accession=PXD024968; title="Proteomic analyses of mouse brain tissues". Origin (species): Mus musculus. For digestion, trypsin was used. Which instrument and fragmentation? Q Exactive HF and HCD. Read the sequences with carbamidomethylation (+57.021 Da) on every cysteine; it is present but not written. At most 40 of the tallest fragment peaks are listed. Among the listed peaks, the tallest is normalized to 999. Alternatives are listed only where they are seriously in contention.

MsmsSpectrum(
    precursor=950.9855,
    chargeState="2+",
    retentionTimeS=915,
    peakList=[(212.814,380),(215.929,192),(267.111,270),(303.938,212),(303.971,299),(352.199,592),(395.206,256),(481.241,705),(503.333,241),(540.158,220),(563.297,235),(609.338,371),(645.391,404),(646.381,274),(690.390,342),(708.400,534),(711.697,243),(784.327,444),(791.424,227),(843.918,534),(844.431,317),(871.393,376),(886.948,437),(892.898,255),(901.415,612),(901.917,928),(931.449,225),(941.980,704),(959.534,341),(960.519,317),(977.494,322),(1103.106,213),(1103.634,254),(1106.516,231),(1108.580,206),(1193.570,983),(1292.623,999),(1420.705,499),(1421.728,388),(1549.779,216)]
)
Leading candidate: ITHEKVSEESEELRSK [very strong]
Calculated monoisotopic mass: 1899.9538 Da
Bond coverage: 8 of 15
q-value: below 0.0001
Taxon: Mus musculus
Fragment annotation:
503.333 → y(4)
977.494 → y(8)
1106.516 → y(9)
1193.570 → y(10)
1292.623 → y(11)
1420.705 → y(12)
1549.779 → y(13)
843.918 → y(14)^2
352.199 → b(3)
481.241 → b(4)
609.338 → b(5)
708.400 → b(6)
690.390 → b(6)-H2O
941.980 → precursor-H2O^2
267.111 → int HE
395.206 → int HEK